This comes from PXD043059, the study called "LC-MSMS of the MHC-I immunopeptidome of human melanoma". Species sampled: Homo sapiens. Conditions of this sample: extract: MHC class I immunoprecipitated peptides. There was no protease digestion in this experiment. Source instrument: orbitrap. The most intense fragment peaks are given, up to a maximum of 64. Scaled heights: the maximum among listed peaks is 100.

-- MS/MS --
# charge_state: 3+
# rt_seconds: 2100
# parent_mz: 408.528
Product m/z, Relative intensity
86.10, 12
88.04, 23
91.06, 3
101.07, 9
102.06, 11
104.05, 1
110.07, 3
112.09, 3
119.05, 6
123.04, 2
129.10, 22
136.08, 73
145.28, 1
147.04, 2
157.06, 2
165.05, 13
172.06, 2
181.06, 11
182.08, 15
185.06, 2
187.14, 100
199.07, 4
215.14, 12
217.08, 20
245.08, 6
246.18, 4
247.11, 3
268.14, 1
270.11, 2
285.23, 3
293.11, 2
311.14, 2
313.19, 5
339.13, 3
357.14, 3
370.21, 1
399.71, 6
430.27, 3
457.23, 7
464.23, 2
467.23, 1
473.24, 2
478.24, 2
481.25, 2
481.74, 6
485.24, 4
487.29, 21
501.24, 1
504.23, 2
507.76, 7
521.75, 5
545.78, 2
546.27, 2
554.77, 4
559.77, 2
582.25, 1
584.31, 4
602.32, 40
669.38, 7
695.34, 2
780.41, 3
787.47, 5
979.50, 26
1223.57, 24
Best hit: DEQRLRDEY, 0.99
Modified residues: none; Calculated mass: 1222.5578 Da; Intensity explained: 46%; Bonds covered: 7 of 8; From protein: General transcription and DNA repair factor IIH helicase subunit XPD (ERCC2, P18074); Position in protein: 277-285; Taxon: Homo sapiens; Neutral mass: 1222.562 Da; Order not fixed by the main ion series: Q3-R4
Explained peaks: 86.10 [Imm-L/I], 88.04 [a1], 101.07 [Imm-Q], 102.06 [Imm-E], 112.09 [Imm-R-NH3], 136.08 [Imm-Y], 182.08 [y1], 217.08 [a2], 245.08 [b2], 293.11 [y2-H2O], 399.71 [b6²⁺], 457.23 [b7²⁺], 481.25 [y7-H2O²⁺], 481.74 [y7-NH3²⁺], 521.75 [b8²⁺], 545.78 [y8-H2O²⁺], 546.27 [y8-NH3²⁺], 554.77 [y8²⁺], 582.25 [y4], 695.34 [y5], 780.41 [b6-H2O], 979.50 [y7], 1223.57 [precursor]